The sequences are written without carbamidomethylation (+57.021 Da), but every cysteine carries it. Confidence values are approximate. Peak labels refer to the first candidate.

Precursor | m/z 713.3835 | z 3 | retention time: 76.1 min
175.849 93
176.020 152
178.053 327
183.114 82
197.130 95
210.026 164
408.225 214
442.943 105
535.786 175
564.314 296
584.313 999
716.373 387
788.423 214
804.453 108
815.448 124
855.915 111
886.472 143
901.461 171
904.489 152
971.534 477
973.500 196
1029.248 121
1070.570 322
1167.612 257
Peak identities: y8 = 716.37 | y9 = 815.45 | y9 2+ = 408.23 | y10 = 886.47 | y11 = 973.50 | y12 = 1070.57 | y12 2+ = 535.79 | y13 = 1167.61 | y13 2+ = 584.31 | b6 = 564.31 | b11 = 971.53 | internal-PV = 197.13
Top candidate: PAPVAQPPAAAPPSAVGSSAAAPR, probable
Precursor mass error: +0.3 ppm; Explained intensity: 67%; Cleavages seen: 7 of 23; Neutral mass: 2137.129 Da; Order not fixed by the main ion series: P1-Q6, P7-A11, G17-R24

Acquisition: Source organism: Homo sapiens. Recorded for this sample: strain: Huh7.5; material: hepatoma cells; treatment: transfected with eYFP-ATZ; extract: GFP-Trap pull-down of eYFP-ATZ. The protease used was trypsin. Note that fragmentation was by HCD.